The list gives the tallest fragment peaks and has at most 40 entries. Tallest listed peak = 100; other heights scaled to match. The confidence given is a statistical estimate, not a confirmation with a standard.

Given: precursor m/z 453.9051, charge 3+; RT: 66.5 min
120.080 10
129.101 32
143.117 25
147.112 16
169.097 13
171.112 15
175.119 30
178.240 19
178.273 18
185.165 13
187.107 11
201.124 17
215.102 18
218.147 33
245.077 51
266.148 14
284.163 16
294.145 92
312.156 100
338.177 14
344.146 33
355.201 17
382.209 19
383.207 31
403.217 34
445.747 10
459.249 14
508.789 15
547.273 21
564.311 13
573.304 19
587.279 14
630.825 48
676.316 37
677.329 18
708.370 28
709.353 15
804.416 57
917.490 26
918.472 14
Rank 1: VDEVIKEAEEAK, 99%
Elemental formula: C58H98N14O23
Monoisotopic mass: 1358.6929 Da
Intensity explained: 39%
Backbone bonds with an ion: 9 of 11
Measured neutral mass: 1358.693 Da
Stretches of unproven order: A8-E10
Explained peaks: 147.112 [y1+] | 218.147 [y2+] | 547.273 [y5+] | 676.316 [y6+] | 804.416 [y7+] | 917.490 [y8+] | 459.249 [y8++] | 508.789 [y9++] | 573.304 [y10++] | 630.825 [y11++] | 215.102 [b2+] | 344.146 [b3+] | 129.101 [y1-H2O+] | 201.124 [y2-NH3+] | 564.311 [y10-H2O++] | 187.107 [a2+]

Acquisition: Digestion: trypsin. Fragmentation was carried out by HCD.